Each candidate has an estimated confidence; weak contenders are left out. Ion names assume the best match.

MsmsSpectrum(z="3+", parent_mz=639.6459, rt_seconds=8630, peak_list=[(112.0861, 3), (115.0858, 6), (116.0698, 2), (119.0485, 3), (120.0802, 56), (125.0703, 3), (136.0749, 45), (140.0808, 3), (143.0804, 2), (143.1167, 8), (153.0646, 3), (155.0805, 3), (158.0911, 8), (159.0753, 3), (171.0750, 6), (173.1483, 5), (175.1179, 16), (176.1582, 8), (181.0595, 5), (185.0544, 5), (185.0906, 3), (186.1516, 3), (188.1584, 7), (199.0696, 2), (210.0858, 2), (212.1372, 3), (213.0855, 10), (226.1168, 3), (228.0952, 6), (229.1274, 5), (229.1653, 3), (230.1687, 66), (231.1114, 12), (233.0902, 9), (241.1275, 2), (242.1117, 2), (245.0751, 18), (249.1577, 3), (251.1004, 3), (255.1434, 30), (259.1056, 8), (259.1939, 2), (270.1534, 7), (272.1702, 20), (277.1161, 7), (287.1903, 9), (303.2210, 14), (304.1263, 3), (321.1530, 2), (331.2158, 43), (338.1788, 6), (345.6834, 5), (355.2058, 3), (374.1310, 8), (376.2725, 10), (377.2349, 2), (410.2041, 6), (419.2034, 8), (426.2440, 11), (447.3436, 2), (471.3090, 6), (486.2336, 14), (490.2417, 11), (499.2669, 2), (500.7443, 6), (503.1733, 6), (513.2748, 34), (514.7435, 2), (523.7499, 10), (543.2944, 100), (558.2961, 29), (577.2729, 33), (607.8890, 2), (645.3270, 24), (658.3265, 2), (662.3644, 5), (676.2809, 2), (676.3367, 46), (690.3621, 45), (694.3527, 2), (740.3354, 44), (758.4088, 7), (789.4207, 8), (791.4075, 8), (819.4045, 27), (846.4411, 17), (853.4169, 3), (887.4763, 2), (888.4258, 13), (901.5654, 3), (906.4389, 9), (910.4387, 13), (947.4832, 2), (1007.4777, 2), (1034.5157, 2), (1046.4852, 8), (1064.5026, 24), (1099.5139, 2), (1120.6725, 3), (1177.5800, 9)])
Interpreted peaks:
m/z 175.1179: y1+ +R
m/z 272.1702: y2+ +P
m/z 419.2034: y3+ +M[Oxidation]
m/z 490.2417: y4+ +A
m/z 577.2729: y5+ +S
m/z 740.3354: y6+ +Y
m/z 853.4169: y7+ +L
m/z 910.4387: y8+ +G
m/z 331.2158: b1+ +[TMT6plex]-T
m/z 543.2944: b3+ +PD
m/z 690.3621: b4+ +F
m/z 819.4045: b5+ +E
m/z 906.4389: b6+ +S
m/z 1007.4777: b7+ +T
m/z 1064.5026: b8+ +G
m/z 1177.5800: b9+ +L
m/z 158.0911: y1-NH3+
m/z 255.1434: y2-NH3+
m/z 355.2058: y3-CH4SO+
m/z 426.2440: y4-CH4SO+
m/z 513.2748: y5-CH4SO+
m/z 676.3367: y6-CH4SO+
m/z 789.4207: y7-CH4SO+
m/z 846.4411: y8-CH4SO+
m/z 947.4832: y9-CH4SO+
m/z 1034.5157: y10-CH4SO+
m/z 888.4258: b6-H2O+
m/z 1046.4852: b8-H2O+
m/z 303.2210: a1+
m/z 662.3644: a4+
m/z 791.4075: a5+
m/z 159.0753: internal TG
m/z 185.0906: internal PD-CO
m/z 213.0855: internal PD
m/z 233.0902: internal YS-H2O
m/z 251.1004: internal YS
m/z 259.1056: internal FE-H2O
m/z 277.1161: internal FE
m/z 112.0861: imm. R-NH3
m/z 120.0802: imm. F
m/z 136.0749: imm. Y
m/z 230.1687: cleaved tag
Peptide: [TMT6plex]-TPDFESTGLYSAM[Oxidation]PR, 0.99
Theoretical neutral mass: 1915.9189 Da | Cleavages seen: 13 of 14 | Observed mass: 1915.916 Da | Order not fixed by the main ion series: P2-D3

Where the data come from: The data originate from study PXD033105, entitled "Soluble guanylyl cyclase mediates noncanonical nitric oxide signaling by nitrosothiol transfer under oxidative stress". Species listed for the study: Mus musculus and Rattus norvegicus. The protease here was trypsin. Analysis was carried out on Q Exactive HF.